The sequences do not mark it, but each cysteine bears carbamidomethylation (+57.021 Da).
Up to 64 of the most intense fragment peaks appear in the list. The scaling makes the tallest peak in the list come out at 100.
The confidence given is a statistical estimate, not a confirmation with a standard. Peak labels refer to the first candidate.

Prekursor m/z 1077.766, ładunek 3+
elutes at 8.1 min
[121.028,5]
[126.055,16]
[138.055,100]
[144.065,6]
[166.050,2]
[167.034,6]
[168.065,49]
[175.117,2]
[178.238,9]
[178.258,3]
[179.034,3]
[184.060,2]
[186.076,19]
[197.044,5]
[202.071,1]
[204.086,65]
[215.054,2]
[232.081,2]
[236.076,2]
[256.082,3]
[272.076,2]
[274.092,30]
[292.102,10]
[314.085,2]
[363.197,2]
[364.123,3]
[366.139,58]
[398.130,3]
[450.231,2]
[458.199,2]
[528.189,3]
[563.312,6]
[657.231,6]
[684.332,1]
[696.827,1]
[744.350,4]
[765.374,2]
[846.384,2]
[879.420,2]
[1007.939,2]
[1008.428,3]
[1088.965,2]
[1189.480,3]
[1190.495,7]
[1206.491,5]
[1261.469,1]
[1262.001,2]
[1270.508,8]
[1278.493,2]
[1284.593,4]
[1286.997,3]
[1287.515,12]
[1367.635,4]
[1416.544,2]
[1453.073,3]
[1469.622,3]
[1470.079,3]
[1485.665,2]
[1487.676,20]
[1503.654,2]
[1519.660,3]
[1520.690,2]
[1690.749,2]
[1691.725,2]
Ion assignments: y1 +R (175.117) | y3 +ST (363.197) | y4 +S (450.231) | y5 +I (563.312) | y7 +SD (765.374) | y8 +N (879.420) | HexNAc fragment (138.055) | HexNAc fragment (144.065) | HexNAc-2H2O (168.065) | HexNAc-H2O (186.076) | HexNAc (204.086) | HexHexNAc (366.139) | Hex2HexNAc (528.189) | Y1++ (744.350) | Y4++ (1007.939) | Y5++ (1088.965) | Y1 (1487.676) | Y2 (1690.749)
Likeliest peptide: YKNNSDISSTR with an N-glycan of about 1947 Da, composition not settled
Estimated probability: 0.90

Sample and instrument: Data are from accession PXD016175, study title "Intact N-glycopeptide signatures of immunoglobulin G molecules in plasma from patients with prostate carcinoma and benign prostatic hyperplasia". organism=Homo sapiens. Digestion enzyme: trypsin. Spectra were recorded on Orbitrap Fusion Lumos using HCD fragmentation.